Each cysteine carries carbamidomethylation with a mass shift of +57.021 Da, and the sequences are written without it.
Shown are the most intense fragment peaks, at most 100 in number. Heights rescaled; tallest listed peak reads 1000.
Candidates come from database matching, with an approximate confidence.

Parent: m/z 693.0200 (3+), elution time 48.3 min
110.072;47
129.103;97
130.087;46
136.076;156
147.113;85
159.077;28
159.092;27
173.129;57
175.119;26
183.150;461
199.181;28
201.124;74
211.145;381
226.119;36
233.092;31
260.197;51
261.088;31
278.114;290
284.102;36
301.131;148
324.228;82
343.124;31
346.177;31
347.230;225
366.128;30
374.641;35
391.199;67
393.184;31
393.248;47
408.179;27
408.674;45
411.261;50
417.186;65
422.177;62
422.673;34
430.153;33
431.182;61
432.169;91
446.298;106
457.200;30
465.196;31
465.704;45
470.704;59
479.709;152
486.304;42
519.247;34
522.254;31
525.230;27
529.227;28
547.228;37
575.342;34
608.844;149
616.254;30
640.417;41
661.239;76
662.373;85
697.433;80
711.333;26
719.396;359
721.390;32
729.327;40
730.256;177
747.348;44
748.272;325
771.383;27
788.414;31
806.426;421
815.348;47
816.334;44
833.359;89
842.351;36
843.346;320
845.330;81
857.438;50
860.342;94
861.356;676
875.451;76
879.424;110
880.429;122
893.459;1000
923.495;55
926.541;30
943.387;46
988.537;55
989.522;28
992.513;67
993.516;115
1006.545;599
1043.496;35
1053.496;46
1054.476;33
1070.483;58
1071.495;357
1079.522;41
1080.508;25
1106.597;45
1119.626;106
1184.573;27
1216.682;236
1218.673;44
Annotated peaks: 110.072 = imm H | 129.103 = y1-H2O | 130.087 = y1-NH3 | 136.076 = imm Y | 147.113 = y1 | 173.129 = internal SL-CO | 183.150 = internal LP-CO | 201.124 = internal SL | 211.145 = internal LP | 260.197 = y2 | 301.131 = b2 | 324.228 = internal LPI | 347.230 = y3 | 366.128 = b6-NH3^2 | 374.641 = b6^2 | 411.261 = internal SLPI | 422.177 = b7-H2O^2 | 422.673 = b7-NH3^2 | 431.182 = b7^2 | 432.169 = b3 | 446.298 = y4 | 470.704 = b8-H2O^2 | 479.709 = b8^2 | 575.342 = y5 | 608.844 = y12^2 | 661.239 = b5 | 662.373 = y6 | 719.396 = y7 | 730.256 = b6-H2O | 748.272 = b6 | 788.414 = y8-H2O | 806.426 = y8 | 833.359 = a7 | 843.346 = b7-H2O | 861.356 = b7 | 875.451 = y9-H2O | 893.459 = y9 | 988.537 = y10-H2O | 989.522 = y10-NH3 | 1006.545 = y10 | 1043.496 = a9 | 1054.476 = b9-NH3 | 1071.495 = b9 | 1119.626 = y11 | 1184.573 = b10 | 1216.682 = y12
Leading candidate: YHMDNSLPIISSGSEVSLK
Conf.: 0.90
Other possibilities: none
Modifications: none
Monoisotopic mass: 2076.0198 Da
Precursor mass error: +8.9 ppm
Share of listed intensity explained: 75%
Protein match: SHC-transforming protein 4 (SHC4, Q6S5L8)
Location: 596-614
Organism: Homo sapiens
Precursor neutral mass: 2076.038 Da
Order taken from the database: Y1-H2, D4-N5

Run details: The sample comes from Homo sapiens. The protease here was trypsin. Fragmentation was carried out by HCD.